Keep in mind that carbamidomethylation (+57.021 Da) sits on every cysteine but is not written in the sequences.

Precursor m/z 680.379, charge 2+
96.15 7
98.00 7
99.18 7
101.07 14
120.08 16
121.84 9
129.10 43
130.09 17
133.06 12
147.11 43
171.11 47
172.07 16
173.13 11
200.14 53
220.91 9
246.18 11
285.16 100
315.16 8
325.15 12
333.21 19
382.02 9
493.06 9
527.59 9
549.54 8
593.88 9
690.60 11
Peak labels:
129.10: y1-H2O+
130.09: y1-NH3+
147.11: y1+
171.11: b2+
172.07: int(GN)
246.18: y2+
285.16: b3+
333.21: y3+
Call: IGNLGSLGDTVSVK
Confidence in the match: 0.90
Theoretical neutral mass: 1358.7405 Da | Matched intensity: 57% | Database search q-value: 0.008 | Source protein: Large ribosomal subunit protein bL9 (rplI, A0A191W131) | Position in protein: 9-22 | Order not shown by the fragments: I1-G2, L4-V11

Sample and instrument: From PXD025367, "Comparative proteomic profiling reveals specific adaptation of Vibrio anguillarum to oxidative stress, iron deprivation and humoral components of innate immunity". Sample organism: Vibrio anguillarum. Cleaved with trypsin. Fragmentation was carried out by HCD, with Q Exactive as the instrument.